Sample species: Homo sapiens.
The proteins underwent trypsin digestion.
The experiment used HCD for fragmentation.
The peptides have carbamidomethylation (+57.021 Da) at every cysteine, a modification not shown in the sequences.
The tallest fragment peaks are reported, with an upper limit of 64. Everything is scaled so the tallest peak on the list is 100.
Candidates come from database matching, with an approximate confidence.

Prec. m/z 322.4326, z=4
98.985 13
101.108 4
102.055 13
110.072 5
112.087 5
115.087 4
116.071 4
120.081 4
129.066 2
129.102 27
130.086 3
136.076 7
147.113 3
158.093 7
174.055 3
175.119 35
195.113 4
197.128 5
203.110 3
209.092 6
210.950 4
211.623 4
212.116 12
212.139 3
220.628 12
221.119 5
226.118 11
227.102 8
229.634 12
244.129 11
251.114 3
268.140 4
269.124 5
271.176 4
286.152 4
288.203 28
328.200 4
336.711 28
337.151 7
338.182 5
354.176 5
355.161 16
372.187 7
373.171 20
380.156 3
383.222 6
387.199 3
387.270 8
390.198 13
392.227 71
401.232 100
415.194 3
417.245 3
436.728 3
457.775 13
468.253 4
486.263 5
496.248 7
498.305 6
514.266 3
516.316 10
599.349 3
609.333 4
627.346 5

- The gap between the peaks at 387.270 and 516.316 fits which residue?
  Peak-to-peak difference 129.046; matches glutamate (E), residue mass 129.043.

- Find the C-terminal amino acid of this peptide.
  R, arginine.

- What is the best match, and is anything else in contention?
  KDEIEREVLR [99%]

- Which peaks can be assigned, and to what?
  - a1, 101.108
- E immonium, 102.055
- R-NH3 immonium, 112.087
- y1-NH3, 158.093
- y1, 175.119
- b2-H2O, 226.118
- b2-NH3, 227.102
- b2, 244.129
- internal-ER-H2O, 268.140
- y2-NH3, 271.176
- internal-ER, 286.152
- y2, 288.203
- y5-NH3++, 328.200
- y5++, 336.711
- b3-H2O, 355.161
- b3, 373.171
- y3, 387.270
- y6-H2O++, 392.227
- y6++, 401.232
- internal-ERE, 415.194
- y7++, 457.775
- y4-H2O, 498.305
- y4, 516.316

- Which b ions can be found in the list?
  b2 and b3.

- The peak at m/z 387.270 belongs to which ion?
  m/z 387.270 is due to y3, that is, the last 3 residues (VLR), charge 1+.

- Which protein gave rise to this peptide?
  Arginine and glutamate-rich protein 1 (ARGLU1, Q9NWB6), residues 150 to 159.

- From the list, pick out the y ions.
  y1, y2, y3, y4, y5, y6 and y7.